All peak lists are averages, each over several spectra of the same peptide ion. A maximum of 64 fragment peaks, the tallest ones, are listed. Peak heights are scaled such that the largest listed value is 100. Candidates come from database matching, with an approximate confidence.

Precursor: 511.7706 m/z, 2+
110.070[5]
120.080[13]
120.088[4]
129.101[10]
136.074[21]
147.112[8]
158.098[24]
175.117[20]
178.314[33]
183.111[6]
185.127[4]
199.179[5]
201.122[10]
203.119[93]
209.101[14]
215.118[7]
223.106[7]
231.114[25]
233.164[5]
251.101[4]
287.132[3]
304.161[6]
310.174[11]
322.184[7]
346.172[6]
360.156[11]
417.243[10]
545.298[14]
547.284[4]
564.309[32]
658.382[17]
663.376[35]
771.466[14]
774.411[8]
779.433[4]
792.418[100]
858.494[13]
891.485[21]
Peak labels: [(792.42, "y6"), (203.12, "a2"), (663.38, "y5"), (564.31, "y4"), (231.11, "b2"), (891.49, "y7"), (175.12, "y1"), (120.08, "Imm-F"), (360.16, "b3"), (417.24, "y3"), (774.41, "y6-H2O"), (304.16, "y2"), (547.28, "y4-NH3"), (287.13, "y2-NH3")]
Putative peptide: MVEVFLER [secure, 99%]
Calculated monoisotopic mass: 1021.5267 Da; Backbone bonds with an ion: 7 of 7; Protein: Serine hydroxymethyltransferase (glyA, P0A825); Location: 298-305; Protein's organism: Escherichia coli; Order not shown by the fragments: none

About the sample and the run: The sample was obtained from Escherichia coli. These are HCD spectra.